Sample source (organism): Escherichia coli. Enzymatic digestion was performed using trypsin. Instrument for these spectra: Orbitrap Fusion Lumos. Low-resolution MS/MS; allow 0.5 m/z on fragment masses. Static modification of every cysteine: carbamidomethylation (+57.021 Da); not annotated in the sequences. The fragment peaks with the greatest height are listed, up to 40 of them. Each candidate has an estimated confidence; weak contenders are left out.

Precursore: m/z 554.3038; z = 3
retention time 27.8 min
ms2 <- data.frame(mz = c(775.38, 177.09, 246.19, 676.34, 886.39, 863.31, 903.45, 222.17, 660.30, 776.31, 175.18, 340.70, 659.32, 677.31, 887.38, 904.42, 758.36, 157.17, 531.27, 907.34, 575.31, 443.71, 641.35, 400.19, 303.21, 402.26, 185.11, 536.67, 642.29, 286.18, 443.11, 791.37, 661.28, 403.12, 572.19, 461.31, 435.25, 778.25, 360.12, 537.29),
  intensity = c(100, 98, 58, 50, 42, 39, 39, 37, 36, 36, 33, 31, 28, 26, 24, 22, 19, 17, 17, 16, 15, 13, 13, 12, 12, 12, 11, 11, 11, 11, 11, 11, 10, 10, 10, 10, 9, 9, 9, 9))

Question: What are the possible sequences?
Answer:
1) DGKVTASVQVTNTGKR - 0.99

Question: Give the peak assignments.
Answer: 775.38 (y7) | 676.34 (y6) | 886.39 (b9) | 903.45 (y8) | 776.31 (y7 iso1) | 175.18 (y1) | 659.32 (b7) | 677.31 (y6 iso1) | 887.38 (b9 iso1) | 904.42 (y8 iso1) | 758.36 (b8) | 157.17 (y1-H2O) | 575.31 (y5) | 641.35 (b7-H2O) | 400.19 (b4) | 303.21 (y2) | 286.18 (y2-NH3) | 572.19 (b6) | 461.31 (y4) | 360.12 (y3)

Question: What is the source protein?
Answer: Periplasmic beta-glucosidase (bglX, P33363), residues 666 to 681.

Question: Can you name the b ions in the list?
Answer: b4, b6, b7, b8 and b9.

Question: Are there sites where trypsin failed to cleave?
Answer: n = 2; after K3 and K15.